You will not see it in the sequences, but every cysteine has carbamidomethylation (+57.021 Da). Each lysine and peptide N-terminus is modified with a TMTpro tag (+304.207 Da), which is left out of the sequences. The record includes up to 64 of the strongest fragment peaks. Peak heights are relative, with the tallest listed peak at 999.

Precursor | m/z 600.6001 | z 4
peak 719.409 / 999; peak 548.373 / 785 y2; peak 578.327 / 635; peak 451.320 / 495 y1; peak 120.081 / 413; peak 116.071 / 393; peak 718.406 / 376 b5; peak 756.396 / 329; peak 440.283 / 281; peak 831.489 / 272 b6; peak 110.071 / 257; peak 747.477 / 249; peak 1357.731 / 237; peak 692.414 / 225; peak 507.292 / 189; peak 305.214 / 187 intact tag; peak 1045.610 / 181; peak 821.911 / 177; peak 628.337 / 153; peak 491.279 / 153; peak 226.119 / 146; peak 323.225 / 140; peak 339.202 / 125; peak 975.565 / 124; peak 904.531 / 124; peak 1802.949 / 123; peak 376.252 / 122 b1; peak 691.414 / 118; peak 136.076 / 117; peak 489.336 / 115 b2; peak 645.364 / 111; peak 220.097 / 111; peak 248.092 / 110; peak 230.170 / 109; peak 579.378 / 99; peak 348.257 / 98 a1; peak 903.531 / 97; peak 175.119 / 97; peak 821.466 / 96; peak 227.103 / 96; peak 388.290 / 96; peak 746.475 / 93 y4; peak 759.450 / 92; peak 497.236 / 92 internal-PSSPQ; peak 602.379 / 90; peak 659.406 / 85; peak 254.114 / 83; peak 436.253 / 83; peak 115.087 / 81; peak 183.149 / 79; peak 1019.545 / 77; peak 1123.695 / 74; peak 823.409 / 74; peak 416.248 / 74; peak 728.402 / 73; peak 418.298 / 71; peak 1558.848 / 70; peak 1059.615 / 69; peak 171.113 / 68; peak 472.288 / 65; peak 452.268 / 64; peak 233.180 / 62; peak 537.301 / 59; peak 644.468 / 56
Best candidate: ALGGDLAAAIPSSPQPTPK
P(correct): 0.90
Chemical formula: C95[13C]14H181N23[15N]4O32 | Error: -0.2 ppm | Bond coverage: 7 of 18 | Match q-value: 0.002 | From protein: Protein piccolo (Pclo, Q9JKS6) | Organism: Rattus norvegicus | Observed mass: 2398.371 Da

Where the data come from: This one is from Rattus norvegicus. Recorded for this sample: material: hippocampus; time: aged (70 weeks old at start); tmt mix: ethanol gavage and water gavage rats; fraction: 8. The peptides result from digestion with trypsin. Instrument used: Q Exactive HF.